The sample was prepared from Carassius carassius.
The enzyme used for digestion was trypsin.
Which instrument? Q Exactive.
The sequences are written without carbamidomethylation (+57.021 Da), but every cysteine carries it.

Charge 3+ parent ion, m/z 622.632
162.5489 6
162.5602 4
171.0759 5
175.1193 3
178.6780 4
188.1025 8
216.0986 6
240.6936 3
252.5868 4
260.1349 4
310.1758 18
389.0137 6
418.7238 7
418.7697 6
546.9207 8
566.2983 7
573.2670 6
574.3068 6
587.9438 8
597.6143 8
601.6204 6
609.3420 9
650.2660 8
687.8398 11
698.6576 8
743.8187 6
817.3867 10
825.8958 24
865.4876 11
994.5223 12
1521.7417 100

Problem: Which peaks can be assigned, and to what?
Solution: 310.1758 y2, 865.4876 y6, 994.5223 y7, 566.2983 y8++, 687.8398 y10++, 1521.7417 y11, 825.8958 y12++, 216.0986 b2, 817.3867 y12-NH3++, 188.1025 a2

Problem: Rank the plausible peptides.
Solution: NTEFNEHELKQWYK (prob. 99%)

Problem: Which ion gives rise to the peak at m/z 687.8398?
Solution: The identity of the m/z 687.8398 peak is y10++: the last 10 residues (NEHELKQWYK), charge 2+.

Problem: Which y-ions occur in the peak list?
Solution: y2, y6, y7, y8, y10, y11 and y12.

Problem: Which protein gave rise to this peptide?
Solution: Visinin-like protein 1 (LOC113062857, A0A6P6LVV4, Carassius auratus), residues 19 to 32 (other genes whose proteins hold it: 3).